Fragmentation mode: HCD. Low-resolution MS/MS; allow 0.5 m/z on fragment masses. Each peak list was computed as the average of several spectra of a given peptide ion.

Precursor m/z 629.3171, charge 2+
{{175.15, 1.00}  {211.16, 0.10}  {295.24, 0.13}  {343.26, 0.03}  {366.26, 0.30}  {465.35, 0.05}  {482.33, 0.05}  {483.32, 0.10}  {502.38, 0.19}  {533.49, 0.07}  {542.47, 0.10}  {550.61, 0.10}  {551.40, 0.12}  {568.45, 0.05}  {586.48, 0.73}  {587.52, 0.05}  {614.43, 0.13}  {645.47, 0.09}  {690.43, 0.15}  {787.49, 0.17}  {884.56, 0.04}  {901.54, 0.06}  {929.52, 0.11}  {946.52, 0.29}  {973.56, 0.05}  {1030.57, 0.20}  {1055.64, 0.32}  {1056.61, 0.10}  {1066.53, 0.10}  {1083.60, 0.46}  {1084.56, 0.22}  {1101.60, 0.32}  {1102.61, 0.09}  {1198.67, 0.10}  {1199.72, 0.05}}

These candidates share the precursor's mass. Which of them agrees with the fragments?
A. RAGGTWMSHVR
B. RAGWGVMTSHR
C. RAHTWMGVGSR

Answer: B
Ion types: b and y; matched: 7 for A, 9 for B and 6 for C.

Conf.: 99%
Peak identities: 175.15 y1, 211.16 b2-NH3, 295.24 y2-NH3, 482.33 y4-H2O, 483.32 y4-NH3, 533.49 b10-H2O²⁺, 542.47 b10²⁺ or y10-H2O²⁺, 551.40 y10²⁺, 614.43 y5-NH3, 787.49 y7, 929.52 b9-NH3, 946.52 b9, 973.56 y8, 1030.57 y9, 1055.64 a10, 1066.53 b10-NH3, 1083.60 b10, 1101.60 y10, 1102.61 y10 iso1